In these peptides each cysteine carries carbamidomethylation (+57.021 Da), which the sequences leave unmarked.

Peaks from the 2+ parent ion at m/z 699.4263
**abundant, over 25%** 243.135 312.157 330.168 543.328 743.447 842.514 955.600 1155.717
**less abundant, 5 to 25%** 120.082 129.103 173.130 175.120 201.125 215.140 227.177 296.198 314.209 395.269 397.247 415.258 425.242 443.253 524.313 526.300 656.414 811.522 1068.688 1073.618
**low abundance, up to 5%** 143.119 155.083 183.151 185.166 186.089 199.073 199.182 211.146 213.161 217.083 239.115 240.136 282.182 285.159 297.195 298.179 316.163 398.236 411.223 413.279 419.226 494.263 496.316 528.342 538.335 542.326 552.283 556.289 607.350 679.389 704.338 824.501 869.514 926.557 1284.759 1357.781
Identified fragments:
175.120 → y(1)+ +R
543.328 → y(5)+
656.414 → y(6)+ +L
743.447 → y(7)+ +S
842.514 → y(8)+ +V
955.600 → y(9)+ +L
1068.688 → y(10)+ +I
1155.717 → y(11)+ +S
1284.759 → y(12)+ +E
243.135 → b(2)+ +IE
330.168 → b(3)+ +S
443.253 → b(4)+ +I
316.163 → y(3)-NH3+
526.300 → y(5)-NH3+
824.501 → y(8)-H2O+
312.157 → b(3)-H2O+
425.242 → b(4)-H2O+
215.140 → a(2)+
415.258 → a(4)+
173.130 → internal SI-CO
183.151 → internal LP-CO
185.166 → internal LV-CO
199.073 → internal ES-H2O
199.182 → internal IL-CO
201.125 → internal SI
211.146 → internal LP
213.161 → internal LV
217.083 → internal ES
227.177 → internal IL
296.198 → internal SIL-H2O
298.179 → internal SLP
314.209 → internal SIL
397.247 → internal VSLP
413.279 → internal SILV
Leading candidate: IESILVSLPLSAR
Assignment confidence: confident
PTMs: none
Formula: C63H112N16O19
Precursor error: +6.5 ppm
Matched intensity: 85%
Measured neutral mass: 1396.838 Da
Order not shown by the fragments: P9-A12

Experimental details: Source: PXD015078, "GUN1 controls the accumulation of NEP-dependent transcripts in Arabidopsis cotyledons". Biological source: Arabidopsis thaliana. Sample details: strain: Col-0; genotype: wild type; material: seedlings (cotyledons); treatment: lincomycin; time: 6 days after sowing; extract: soluble protein fraction. Proteolysis was carried out with trypsin. Measured on Q Exactive.